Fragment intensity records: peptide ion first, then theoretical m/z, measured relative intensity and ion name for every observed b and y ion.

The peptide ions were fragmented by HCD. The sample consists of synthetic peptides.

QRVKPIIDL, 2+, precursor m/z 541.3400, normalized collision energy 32
132.102	15 "y1"
247.129	49 "y2"
285.167	14 "b2"
305.195	25 "b5(2+)"
360.213	15 "y3"
361.737	70 "b6(2+)"
384.235	11 "b3"
418.279	53 "b7(2+)"
475.793	100 "b8(2+)"
512.330	81 "b4"
570.350	14 "y5"
609.383	4 "b5"
722.467	95 "b6"
835.551	28 "b7"
950.578	13 "b8"

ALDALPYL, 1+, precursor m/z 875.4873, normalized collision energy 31
185.128	14 "b2"
295.165	28 "y2"
300.155	81 "b3"
371.193	86 "b4"
392.218	100 "y3"
484.277	9 "b5"
505.302	7 "y4"
581.329	2 "b6"

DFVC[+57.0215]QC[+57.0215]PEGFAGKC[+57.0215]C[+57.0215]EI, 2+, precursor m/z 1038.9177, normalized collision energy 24
263.103	39 "b2"
362.171	48 "b3"
421.175	19 "y3"
522.202	31 "b4"
581.206	26 "y4"
650.260	14 "b5"
709.301	12 "y5"
766.322	72 "y6"
778.321	14 "y13(2+)"
810.291	65 "b6"
837.359	67 "y7"
858.336	53 "y14(2+)"
907.870	31 "y15(2+)"
973.370	22 "b16(2+)"
984.428	10 "y8"
1036.386	16 "b8"
1041.449	33 "y9"
1240.476	11 "b10"
1267.545	100 "y11"
1311.513	13 "b11"
1427.575	20 "y12"

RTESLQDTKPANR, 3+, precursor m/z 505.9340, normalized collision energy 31
175.119	6 "y1"
229.130	9 "y4(2+)"
258.156	2 "b2"
293.177	5 "y5(2+)"
343.701	9 "y6(2+)"
358.190	2 "b6(2+)"
360.199	4 "y3"
387.199	3 "b3"
401.214	3 "y7(2+)"
415.704	1 "b7(2+)"
457.252	100 "y4"
474.231	11 "b4"
585.347	9 "y5"
587.315	20 "b5"
680.347	2 "y12(2+)"
686.394	7 "y6"
715.373	10 "b6"
801.421	9 "y7"
830.400	41 "b7"
929.480	3 "y8"
931.448	14 "b8"
1059.543	3 "b9"

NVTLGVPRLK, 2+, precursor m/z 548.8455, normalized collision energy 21
147.113	3 "y1"
214.119	58 "b2"
315.166	23 "b3"
391.766	3 "y7(2+)"
428.250	8 "b4"
442.290	81 "y8(2+)"
485.272	9 "b5"
491.824	9 "y9(2+)"
513.351	48 "y4"
584.340	15 "b6"
612.419	10 "y5"
669.441	87 "y6"
782.525	37 "y7"
883.572	100 "y8"
950.578	4 "b9"

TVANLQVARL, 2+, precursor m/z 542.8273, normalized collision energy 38
132.102	1 "y1"
201.123	75 "b2"
272.160	11 "b3"
288.203	10 "y2"
359.240	22 "y3"
386.203	4 "b4"
458.309	35 "y4"
499.287	3 "b5"
586.367	52 "y5"
699.451	26 "y6"
813.494	31 "y7"
884.531	100 "y8"
983.600	2 "y9"

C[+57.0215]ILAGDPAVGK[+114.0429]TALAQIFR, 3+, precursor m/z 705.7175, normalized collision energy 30
175.119	8 "y1"
274.122	87 "b2"
322.187	10 "y2"
387.206	33 "b3"
435.271	9 "y3"
458.243	8 "b4"
515.265	2 "b5"
563.330	16 "y4"
581.341	5 "y9(2+)"
609.851	9 "y10(2+)"
630.292	11 "b6"
634.367	29 "y5"
659.385	9 "y11(2+)"
694.904	1 "y12(2+)"
743.430	100 "y13(2+)"
747.451	24 "y6"
798.381	8 "b8"
800.944	6 "y14(2+)"
818.488	26 "y7"
829.455	17 "y15(2+)"
864.973	32 "y16(2+)"
897.450	4 "b9"
919.536	42 "y8"
921.515	49 "y17(2+)"
954.471	2 "b10"
978.057	1 "y18(2+)"
1161.674	7 "y9"
1218.695	44 "y10"
1317.764	8 "y11"
1388.801	2 "y12"
1485.854	4 "y13"